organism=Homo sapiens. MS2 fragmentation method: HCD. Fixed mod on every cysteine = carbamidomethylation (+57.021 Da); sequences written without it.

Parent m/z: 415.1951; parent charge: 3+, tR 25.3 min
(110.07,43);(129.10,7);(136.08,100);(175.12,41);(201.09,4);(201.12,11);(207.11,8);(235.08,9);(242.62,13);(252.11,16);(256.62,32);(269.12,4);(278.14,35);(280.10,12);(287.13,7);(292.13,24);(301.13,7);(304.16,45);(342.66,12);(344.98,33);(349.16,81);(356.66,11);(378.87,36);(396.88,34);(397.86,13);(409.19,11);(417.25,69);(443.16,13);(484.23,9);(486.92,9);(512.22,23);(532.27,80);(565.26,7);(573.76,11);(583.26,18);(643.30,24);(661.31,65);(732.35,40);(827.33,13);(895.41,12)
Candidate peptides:
  PNHYAEDLER	secure
Molecular formula: C53H78N16O19; Monoisotopic mass: 1242.5629 Da; Precursor error: +0.4 ppm; Cleavages seen: 8 of 9; Species: Homo sapiens; Observed mass: 1242.563 Da; Residues the ladder does not order: N2-H3
Peaks accounted for: 110.07 (imm. H) | 136.08 (imm. Y) | 175.12 (y1+) | 201.09 (int(AE)) | 252.11 (int(NH)) | 256.62 (b4++) | 287.13 (y2-NH3+) | 292.13 (b5++) | 301.13 (int(HY)) | 304.16 (y2+) | 349.16 (b3+) | 356.66 (b6++) | 409.19 (parent-H2O+++) | 417.25 (y3+) | 484.23 (a4+) | 512.22 (b4+) | 532.27 (y4+) | 565.26 (b5-H2O+) | 573.76 (y9++) | 583.26 (b5+) | 643.30 (y5-H2O+) | 661.31 (y5+) | 732.35 (y6+) | 827.33 (b7+) | 895.41 (y7+)